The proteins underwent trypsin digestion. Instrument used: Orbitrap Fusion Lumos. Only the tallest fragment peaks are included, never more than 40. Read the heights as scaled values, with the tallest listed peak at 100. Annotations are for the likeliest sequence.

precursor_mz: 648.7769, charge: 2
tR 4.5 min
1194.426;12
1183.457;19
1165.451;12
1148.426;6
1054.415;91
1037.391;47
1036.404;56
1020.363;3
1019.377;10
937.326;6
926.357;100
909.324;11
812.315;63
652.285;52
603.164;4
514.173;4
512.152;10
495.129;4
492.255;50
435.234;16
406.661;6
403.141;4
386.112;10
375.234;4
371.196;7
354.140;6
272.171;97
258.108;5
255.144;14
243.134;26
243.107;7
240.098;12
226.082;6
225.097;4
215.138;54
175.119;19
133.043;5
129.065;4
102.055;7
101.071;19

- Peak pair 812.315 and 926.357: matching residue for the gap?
  Gap of 114.042 observed, consistent with residue mass 114.043 for asparagine (N).

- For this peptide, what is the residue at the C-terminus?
  The residue is arginine (R).

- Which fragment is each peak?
  101.071 imm(Q), 102.055 imm(E), 133.043 imm(C(cam)), 175.119 y1, 215.138 a2, 240.098 int EQ-18, 243.107 int QN, 243.134 b2, 255.144 y2-17, 258.108 int EQ, 272.171 y2, 403.141 int QNC(cam), 406.661 y6^2+, 435.234 y3, 492.255 y4, 652.285 y5, 812.315 y6, 909.324 y7-17, 926.357 y7, 1037.391 y8-17, 1054.415 y8, 1165.451 y9-18, 1183.457 y9

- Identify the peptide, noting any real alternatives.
  * LEQNC(cam)C(cam)GYPR (very high, 99%)

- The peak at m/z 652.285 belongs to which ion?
  The signal at m/z 652.285 corresponds to y5, namely the last 5 residues (CGYPR), charge 1+.

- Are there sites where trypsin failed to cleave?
  No missed sites.

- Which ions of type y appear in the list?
  y1, y2, y3, y4, y5, y6, y7, y8 and y9.

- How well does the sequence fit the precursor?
  Theory gives m/z 648.7766; the error is then +0.4 ppm.